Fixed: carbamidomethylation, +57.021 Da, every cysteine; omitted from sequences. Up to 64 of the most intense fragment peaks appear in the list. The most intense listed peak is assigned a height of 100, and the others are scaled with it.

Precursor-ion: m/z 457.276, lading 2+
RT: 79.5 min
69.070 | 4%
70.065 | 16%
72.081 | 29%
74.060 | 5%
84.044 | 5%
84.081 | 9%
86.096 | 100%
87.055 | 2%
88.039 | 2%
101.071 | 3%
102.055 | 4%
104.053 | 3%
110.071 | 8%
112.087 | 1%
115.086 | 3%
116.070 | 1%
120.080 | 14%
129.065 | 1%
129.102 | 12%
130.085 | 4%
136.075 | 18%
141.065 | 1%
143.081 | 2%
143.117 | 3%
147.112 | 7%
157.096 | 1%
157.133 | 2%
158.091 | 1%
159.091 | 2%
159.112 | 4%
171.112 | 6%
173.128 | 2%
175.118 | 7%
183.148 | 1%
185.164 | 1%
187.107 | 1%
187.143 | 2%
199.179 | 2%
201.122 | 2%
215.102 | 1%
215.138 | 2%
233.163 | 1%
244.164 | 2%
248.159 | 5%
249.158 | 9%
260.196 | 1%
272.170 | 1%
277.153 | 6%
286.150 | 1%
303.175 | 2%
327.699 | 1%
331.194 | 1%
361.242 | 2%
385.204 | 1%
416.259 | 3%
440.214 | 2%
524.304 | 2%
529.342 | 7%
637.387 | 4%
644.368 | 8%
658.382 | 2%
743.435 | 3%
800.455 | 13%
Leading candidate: IGVDLLQR (99%)
Modified residues: none | Formula: C40H72N12O12 | Monoisotopic mass: 912.5393 Da | Bond coverage: 7 of 7 | Protein match: Eukaryotic translation initiation factor 3 subunit F (EIF3F, A0A671UPF0) | Residues: 171-178 | Protein's organism: Sparus aurata | Precursor neutral mass: 912.537 Da
Annotated peaks:
69.070 | 4% <?>
70.065 | 16% <?>
72.081 | 29% <immonium V>
74.060 | 5% <?>
84.044 | 5% <immonium Q-NH3>
84.081 | 9% <?>
86.096 | 100% <immonium L/I>
87.055 | 2% <?>
88.039 | 2% <immonium D>
101.071 | 3% <immonium Q>
102.055 | 4% <?>
104.053 | 3% <?>
110.071 | 8% <?>
112.087 | 1% <immonium R-NH3>
115.086 | 3% <?>
116.070 | 1% <?>
120.080 | 14% <?>
129.065 | 1% <?>
129.102 | 12% <internal-GV-CO>
130.085 | 4% <?>
136.075 | 18% <?>
141.065 | 1% <?>
143.081 | 2% <?>
143.117 | 3% <a2+>
147.112 | 7% <?>
157.096 | 1% <internal-GV>
157.133 | 2% <?>
158.091 | 1% <y1-NH3+>
159.091 | 2% <?>
159.112 | 4% <?>
171.112 | 6% <b2+>
173.128 | 2% <?>
175.118 | 7% <y1+>
183.148 | 1% <?>
185.164 | 1% <?>
187.107 | 1% <internal-VD-CO>
187.143 | 2% <?>
199.179 | 2% <?>
201.122 | 2% <?>
215.102 | 1% <internal-VD>
215.138 | 2% <?>
233.163 | 1% <?>
244.164 | 2% <?>
248.159 | 5% <?>
249.158 | 9% <?>
260.196 | 1% <?>
272.170 | 1% <?>
277.153 | 6% <?>
286.150 | 1% <y2-NH3+>
303.175 | 2% <y2+>
327.699 | 1% <?>
331.194 | 1% <?>
361.242 | 2% <?>
385.204 | 1% <b4+>
416.259 | 3% <y3+>
440.214 | 2% <?>
524.304 | 2% <?>
529.342 | 7% <y4+>
637.387 | 4% <?>
644.368 | 8% <y5+>
658.382 | 2% <?>
743.435 | 3% <y6+>
800.455 | 13% <y7+>

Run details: Sample species: Sparus aurata. Proteins were digested with trypsin. Measurements were performed with Q Exactive as the instrument.